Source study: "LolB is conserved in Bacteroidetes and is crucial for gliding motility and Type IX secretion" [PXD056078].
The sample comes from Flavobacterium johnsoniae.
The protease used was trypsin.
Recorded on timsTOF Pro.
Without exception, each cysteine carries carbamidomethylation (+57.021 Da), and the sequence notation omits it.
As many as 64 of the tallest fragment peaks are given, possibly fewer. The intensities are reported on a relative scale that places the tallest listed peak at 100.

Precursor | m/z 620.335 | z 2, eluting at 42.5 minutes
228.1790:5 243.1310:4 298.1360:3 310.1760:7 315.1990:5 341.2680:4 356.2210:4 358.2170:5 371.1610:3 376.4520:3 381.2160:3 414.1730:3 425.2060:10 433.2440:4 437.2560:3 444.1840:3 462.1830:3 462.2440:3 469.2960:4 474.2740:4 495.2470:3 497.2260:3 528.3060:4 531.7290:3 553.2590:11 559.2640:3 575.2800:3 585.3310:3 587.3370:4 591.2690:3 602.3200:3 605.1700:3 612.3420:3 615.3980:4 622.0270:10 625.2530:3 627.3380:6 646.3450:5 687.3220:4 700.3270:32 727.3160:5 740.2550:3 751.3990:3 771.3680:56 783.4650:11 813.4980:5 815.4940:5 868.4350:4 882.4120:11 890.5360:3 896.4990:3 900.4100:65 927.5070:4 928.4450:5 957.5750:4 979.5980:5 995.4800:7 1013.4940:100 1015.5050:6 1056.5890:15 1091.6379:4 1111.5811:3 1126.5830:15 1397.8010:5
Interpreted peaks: 1013.4940 y8, 900.4100 y7, 771.3680 y6, 700.3270 y5, 1126.5830 y9, 553.2590 y4, 882.4120 y7-H2O, 425.2060 y3, 995.4800 y8-H2O, 310.1760 y2, 469.2960 b4, 356.2210 int. ILE
Proposed peptides:
* LILEAFQDYK [very strong]
Elemental formula: C59H90N12O17
Monoisotopic mass: 1238.6547 Da
Matched intensity: 60%
Bonds covered: 8 of 9
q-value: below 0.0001